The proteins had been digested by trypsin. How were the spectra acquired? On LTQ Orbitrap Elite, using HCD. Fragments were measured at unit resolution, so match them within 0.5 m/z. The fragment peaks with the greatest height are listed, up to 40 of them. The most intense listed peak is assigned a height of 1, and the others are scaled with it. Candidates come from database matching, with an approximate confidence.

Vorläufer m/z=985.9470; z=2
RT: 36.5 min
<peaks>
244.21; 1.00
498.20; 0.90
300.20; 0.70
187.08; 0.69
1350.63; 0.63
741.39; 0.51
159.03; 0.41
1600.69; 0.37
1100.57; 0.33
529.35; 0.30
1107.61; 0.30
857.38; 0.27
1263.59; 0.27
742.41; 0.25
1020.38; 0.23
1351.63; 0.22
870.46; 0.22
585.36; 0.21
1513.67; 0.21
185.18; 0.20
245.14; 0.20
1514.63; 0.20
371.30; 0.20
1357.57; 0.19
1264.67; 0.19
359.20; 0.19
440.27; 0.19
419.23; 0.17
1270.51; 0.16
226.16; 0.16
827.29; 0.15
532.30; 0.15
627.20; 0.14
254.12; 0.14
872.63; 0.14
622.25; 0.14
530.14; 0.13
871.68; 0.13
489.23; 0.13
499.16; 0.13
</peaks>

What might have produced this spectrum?
SVLASYSYDDEPDGIDPK
Assignment confidence: confident, 99%

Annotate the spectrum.
159.03	a2+
187.08	b2+
226.16	y2-H2O+
244.21	y2+
300.20	b3+
359.20	y3+
371.30	b4+
440.27	b5-H2O+
529.35	y5+
741.39	y7+
742.41	y7+ iso1
870.46	y8+
1100.57	y10+
1263.59	y11+
1264.67	y11+ iso1
1350.63	y12+
1351.63	y12+ iso1
1513.67	y13+
1514.63	y13+ iso1
1600.69	y14+

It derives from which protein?
Citrate synthase (Ccel_2571, B8I6Q7, Ruminiclostridium cellulolyticum), residues 148 to 165.

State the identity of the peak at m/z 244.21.
At m/z 244.21: y2+, corresponding to the last 2 residues (PK), charge 1+.

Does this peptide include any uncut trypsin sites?
There are none.

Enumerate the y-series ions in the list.
y2, y3, y5, y7, y8, y10, y11, y12, y13 and y14.